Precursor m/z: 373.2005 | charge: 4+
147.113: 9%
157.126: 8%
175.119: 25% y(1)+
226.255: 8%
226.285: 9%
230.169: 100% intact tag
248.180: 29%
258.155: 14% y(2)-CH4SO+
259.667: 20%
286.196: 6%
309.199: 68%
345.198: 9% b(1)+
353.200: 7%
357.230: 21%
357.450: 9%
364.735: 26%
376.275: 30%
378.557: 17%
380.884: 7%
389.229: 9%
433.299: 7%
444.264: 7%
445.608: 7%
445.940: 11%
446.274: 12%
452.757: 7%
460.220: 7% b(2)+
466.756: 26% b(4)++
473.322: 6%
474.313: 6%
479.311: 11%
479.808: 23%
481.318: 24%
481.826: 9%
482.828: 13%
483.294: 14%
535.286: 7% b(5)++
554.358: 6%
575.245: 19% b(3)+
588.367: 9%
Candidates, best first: {"[TMT6plex]-DDDK[TMT6plex]HVM[Oxidation]R": "90%"}
Modified residues: a TMT 6/10/11-plex tag on the N-terminus, a TMT 6/10/11-plex tag on K4 and oxidation on M7
Molecular formula: C56[13C]8H106N16[15N]2O20S
Precursor mass error: -2.1 ppm
Cleavages seen: 6 of 7
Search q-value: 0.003
Source protein: Coiled-coil domain-containing protein 124 (CCDC124, Q96CT7)
Position in protein: 41-48
Residues the ladder does not order: V6-M7

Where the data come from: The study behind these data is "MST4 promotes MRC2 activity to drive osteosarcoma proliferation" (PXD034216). The sample analysed here came from Homo sapiens. Sample conditions: strain: SaOS-2; material: osteosarcoma cells; tmt mix: MST4 overexpression and empty vector control, three replicates each. The peptides come from proteins digested with trypsin. The mass spectrometer used was Orbitrap Fusion, with HCD as the fragmentation method.